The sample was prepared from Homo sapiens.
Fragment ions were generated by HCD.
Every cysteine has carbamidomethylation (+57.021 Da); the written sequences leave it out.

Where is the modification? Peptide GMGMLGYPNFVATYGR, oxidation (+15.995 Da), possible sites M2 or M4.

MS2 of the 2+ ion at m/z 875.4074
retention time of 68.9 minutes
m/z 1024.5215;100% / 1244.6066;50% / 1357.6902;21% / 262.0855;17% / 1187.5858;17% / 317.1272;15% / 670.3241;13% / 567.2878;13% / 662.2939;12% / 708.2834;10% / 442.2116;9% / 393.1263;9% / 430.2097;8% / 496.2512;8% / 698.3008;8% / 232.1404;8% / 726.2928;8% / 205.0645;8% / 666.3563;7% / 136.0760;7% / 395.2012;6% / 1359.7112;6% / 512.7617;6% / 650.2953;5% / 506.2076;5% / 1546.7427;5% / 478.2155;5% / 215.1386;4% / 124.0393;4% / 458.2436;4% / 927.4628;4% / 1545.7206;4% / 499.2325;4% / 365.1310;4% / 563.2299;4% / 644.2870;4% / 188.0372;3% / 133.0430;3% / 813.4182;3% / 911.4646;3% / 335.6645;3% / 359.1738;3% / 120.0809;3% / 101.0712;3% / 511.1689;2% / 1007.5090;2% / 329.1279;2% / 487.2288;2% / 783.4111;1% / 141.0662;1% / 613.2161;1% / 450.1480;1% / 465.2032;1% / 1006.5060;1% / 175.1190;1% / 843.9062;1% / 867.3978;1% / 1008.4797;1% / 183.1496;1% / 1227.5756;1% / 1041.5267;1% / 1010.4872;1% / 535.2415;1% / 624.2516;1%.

The modified site is M2, giving GM(ox)GMLGYPNFVATYGR. b2 at 205.0645 and b3 at 262.0855 will fit M2 but will not fit M4.

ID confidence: almost certain
Interpreted peaks:
- imm(F), 120.0809
- imm(Y), 136.0760
- b2-64, 141.0662
- y1, 175.1190
- b2, 205.0645
- y2, 232.1404
- b3, 262.0855
- b4-64, 329.1279
- internal PNF, 359.1738
- a4, 365.1310
- b4, 393.1263
- y3, 395.2012
- b5-64, 442.2116
- a5, 478.2155
- y4, 496.2512
- b6-64, 499.2325
- b5, 506.2076
- y9(2+), 512.7617
- b6, 563.2299
- y5, 567.2878
- b7-64, 662.2939
- y6, 666.3563
- a7, 698.3008
- b7-18, 708.2834
- b7, 726.2928
- y7, 813.4182
- y8, 927.4628
- y9-18, 1006.5060
- y9-18 13C, 1007.5090
- y9, 1024.5215
- y10, 1187.5858
- y11-17, 1227.5756
- y11, 1244.6066
- y12, 1357.6902